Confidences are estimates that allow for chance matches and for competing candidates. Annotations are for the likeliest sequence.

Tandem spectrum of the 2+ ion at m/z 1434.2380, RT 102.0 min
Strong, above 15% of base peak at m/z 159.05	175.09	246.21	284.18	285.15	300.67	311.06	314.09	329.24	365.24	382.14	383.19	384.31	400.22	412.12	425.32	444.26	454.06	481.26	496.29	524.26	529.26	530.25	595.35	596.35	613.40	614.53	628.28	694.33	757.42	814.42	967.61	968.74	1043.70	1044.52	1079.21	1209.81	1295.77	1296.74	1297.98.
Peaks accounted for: [(246.21, "y2"), (529.26, "y5"), (628.28, "y6"), (595.35, "b8-H2O"), (400.22, "b5"), (1295.77, "y13"), (329.24, "b4"), (1296.74, "y13 M+1"), (530.25, "y5 M+1"), (383.19, "b5-NH3"), (382.14, "b5-H2O"), (694.33, "b9-H2O"), (613.40, "b8"), (175.09, "y1"), (481.26, "b6-H2O"), (814.42, "y8")]
Sequences that fit:
1) GATVAVGGVAPGGPGNFYPATVLADVPADAR 90%
Elemental formula: C128H199N35O40; Calculated mass: 2866.4614 Da; Error: +0.0 ppm; Bond coverage: 9 of 30; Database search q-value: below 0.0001; Protein's organism: Mycolicibacterium smegmatis; Order not fixed by the main ion series: G1-V4, V6-G8, V9-Y18, P19-L23, A24-D25, P27-D29

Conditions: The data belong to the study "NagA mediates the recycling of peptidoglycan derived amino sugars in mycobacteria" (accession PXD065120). The sample comes from Mycolicibacterium smegmatis. Experimental condition: material: whole cells; medium: Middlebrook 7H9; time: mid-exponential phase (OD600 0.8); genotype: wild type. Proteins were subjected to digestion with trypsin. Mass spectrometer used: Orbitrap Fusion. Fragment m/z values are accurate only to about 0.5.